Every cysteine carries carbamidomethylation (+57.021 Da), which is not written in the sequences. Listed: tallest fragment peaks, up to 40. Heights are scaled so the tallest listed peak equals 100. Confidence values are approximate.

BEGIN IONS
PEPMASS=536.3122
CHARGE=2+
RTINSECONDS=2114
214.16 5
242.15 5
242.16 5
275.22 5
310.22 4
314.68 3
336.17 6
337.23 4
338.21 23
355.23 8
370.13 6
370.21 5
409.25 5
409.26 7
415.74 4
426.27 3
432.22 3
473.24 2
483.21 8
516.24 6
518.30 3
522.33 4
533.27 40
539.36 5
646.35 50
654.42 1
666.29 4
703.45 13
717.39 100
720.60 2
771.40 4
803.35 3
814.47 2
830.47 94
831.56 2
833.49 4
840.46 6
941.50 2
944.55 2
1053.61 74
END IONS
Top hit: QLLALTQER - 99%
Modifications: none
Chemical formula: C46H82N14O15
Calculated mass: 1070.6084 Da
Matched intensity: 66%
Bond coverage: 5 of 8
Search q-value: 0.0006
Precursor neutral mass: 1070.610 Da
Residues the ladder does not order: Q1-L2, Q7-R9
What each peak is:
mz,ion
242.15,b2
314.68,y5-H2O^2
337.23,b3-H2O
338.21,b3-NH3
355.23,b3
415.74,y7^2
426.27,b4
432.22,y3
516.24,y4-NH3
522.33,b5-NH3
533.27,y4
539.36,b5
646.35,y5
717.39,y6
830.47,y7

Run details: Peptides were generated by digestion with trypsin. Instrument of acquisition: Q Exactive.